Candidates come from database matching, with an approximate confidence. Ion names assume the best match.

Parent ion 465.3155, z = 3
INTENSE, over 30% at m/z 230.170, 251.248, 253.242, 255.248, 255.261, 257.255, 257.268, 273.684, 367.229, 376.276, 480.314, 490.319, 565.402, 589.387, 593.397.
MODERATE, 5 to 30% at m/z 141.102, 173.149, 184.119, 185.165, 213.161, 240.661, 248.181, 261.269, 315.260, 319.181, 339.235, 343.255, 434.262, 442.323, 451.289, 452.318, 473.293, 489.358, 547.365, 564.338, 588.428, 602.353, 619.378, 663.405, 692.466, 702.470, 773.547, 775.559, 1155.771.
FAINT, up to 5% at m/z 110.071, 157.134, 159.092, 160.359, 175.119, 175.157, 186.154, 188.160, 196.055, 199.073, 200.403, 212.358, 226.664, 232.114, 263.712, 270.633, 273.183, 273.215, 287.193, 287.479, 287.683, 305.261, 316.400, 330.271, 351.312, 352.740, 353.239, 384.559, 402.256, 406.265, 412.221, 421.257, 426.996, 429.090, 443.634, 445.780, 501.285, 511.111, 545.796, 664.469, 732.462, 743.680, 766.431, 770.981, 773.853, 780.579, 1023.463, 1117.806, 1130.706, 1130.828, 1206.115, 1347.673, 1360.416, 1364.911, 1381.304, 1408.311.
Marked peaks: 376.276 y1 | 490.319 y2 | 589.387 y3 | 702.470 y4 | 367.229 b1 | 184.119 b1^2 | 480.314 b2 | 240.661 b2^2 | 593.397 b3 | 692.466 b4 | 473.293 y2-17 | 339.235 a1 | 452.318 a2 | 565.402 a3 | 664.469 a4 | 110.071 Imm-H | 230.170 whole tag
ID: [+229.1629]-HLIVLVNK[+229.1629] (prob. 0.99)
Modified residues: a TMT 6/10/11-plex tag on the N-terminus and a TMT 6/10/11-plex tag on K8
Chemical formula: C60[13C]8H118N14[15N]2O14
Theoretical neutral mass: 1392.9223 Da
Precursor mass error: +1.7 ppm
Backbone bonds with an ion: 7 of 7
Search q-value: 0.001
Observed mass: 1392.925 Da
Order taken from the database: none

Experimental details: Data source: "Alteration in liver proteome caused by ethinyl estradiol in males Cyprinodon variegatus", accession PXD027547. The biological source of the sample is Cyprinodon variegatus. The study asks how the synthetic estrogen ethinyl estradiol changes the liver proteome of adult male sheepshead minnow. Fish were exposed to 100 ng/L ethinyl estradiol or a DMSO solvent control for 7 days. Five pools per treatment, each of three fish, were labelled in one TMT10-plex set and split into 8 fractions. Sample conditions: run type: fraction series; material: liver; sex: male; TMT mix: 5 ethinyl estradiol 100 ng/L pools and 5 solvent control (DMSO) pools; time: 7 days exposure. Proteins were digested with trypsin. Measured on LTQ Orbitrap Elite.